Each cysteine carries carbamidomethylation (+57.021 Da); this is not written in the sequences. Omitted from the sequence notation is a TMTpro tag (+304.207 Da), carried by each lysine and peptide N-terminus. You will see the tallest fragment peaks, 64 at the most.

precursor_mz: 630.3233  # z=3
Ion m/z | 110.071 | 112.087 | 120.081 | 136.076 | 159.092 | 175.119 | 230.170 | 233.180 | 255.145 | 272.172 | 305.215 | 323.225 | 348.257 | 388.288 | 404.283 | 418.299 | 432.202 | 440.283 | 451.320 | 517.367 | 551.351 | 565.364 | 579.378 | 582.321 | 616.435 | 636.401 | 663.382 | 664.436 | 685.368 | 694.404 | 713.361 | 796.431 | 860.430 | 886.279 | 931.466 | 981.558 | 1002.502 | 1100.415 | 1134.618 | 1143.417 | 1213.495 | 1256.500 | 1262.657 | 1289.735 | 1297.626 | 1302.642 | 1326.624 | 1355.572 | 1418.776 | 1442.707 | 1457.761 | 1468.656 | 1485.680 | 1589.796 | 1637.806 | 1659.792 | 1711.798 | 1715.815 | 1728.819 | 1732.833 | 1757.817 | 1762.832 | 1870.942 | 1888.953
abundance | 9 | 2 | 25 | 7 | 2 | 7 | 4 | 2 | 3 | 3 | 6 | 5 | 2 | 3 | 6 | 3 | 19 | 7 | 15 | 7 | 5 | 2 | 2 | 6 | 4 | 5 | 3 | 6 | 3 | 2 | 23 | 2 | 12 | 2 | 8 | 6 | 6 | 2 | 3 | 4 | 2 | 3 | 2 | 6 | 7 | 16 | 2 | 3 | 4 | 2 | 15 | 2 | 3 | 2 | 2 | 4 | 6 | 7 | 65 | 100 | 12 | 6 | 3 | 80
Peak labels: 175.119 [y1 +R], 272.172 [y2 +P], 432.202 [y3 +C], 1485.680 [y13], 404.283 [b1 +V], 517.367 [b2 +I], 616.435 [b3 +V], 1457.761 [b11], 255.145 [y2-NH3], 886.279 [y7-NH3], 1143.417 [y10-NH3], 1256.500 [y11-NH3], 1355.572 [y12-NH3], 1468.656 [y13-NH3], 1888.953 [parent], 112.087 [R-NH3 immonium], 305.215 [cleaved tag]
Best candidate: VIVLSGLCSSDCPR and a sodium ion in place of a proton (+21.982 Da), position not fixed by the fragments
Confidence in the match: uncertain
Alternatives: none

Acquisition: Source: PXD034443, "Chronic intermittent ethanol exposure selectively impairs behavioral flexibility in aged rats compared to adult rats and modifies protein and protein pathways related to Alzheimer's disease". Sample organism: Rattus norvegicus. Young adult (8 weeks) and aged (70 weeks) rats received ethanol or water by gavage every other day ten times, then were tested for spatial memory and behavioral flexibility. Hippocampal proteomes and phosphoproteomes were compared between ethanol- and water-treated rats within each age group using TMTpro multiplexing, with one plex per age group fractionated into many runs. Sample conditions: material: hippocampus; time: young adult (8 weeks old at start); tmt mix: ethanol gavage and water gavage rats; fraction: 15. The digesting enzyme was trypsin. Data were collected on Q Exactive HF.